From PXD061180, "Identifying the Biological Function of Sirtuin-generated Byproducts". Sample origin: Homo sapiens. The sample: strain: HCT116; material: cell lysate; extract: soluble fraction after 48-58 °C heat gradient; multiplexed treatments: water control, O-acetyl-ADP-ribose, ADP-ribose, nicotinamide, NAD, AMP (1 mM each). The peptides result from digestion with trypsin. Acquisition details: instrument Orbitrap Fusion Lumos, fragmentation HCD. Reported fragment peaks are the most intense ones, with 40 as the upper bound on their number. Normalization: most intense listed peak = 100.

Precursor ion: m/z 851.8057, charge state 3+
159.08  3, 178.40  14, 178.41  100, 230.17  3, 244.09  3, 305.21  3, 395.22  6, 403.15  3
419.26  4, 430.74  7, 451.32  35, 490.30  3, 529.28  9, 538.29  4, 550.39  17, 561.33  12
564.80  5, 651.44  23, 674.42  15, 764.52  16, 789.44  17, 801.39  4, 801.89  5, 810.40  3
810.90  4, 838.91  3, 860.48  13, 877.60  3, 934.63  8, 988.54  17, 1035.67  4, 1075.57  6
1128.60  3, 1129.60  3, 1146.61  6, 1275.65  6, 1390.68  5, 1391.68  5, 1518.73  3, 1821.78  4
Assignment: [TMTpro]-NAALDAQSAEDQTGLLTVK[TMTpro]
Certainty: very high, 99%
Modifications: a TMTpro tag on the N-terminus and a TMTpro tag on K19 | Formula: C97[13C]14H187N25[15N]4O38 | Theoretical neutral mass: 2552.3943 Da | Error: +0.4 ppm | Share of listed intensity explained: 58% | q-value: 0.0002 | Source protein: Zinc finger protein with KRAB and SCAN domains 4 (ZKSCAN4, Q969J2) | Protein's organism: Homo sapiens | Neutral mass: 2552.395 Da
Ion assignments: 451.32 y1, 550.39 y2, 651.44 y3, 764.52 y4, 877.60 y5, 934.63 y6, 1035.67 y7, 419.26 b1, 490.30 b2, 561.33 b3, 674.42 b4, 789.44 b5, 860.48 b6, 988.54 b7, 1075.57 b8, 1146.61 b9, 1275.65 b10, 1390.68 b11, 1518.73 b12, 1128.60 b9-H2O, 159.08 int. SA, 244.09 int. DQ, 403.15 int. SAED, 305.21 whole tag, 1129.60 b9-H2O M+1, 1391.68 b11 M+1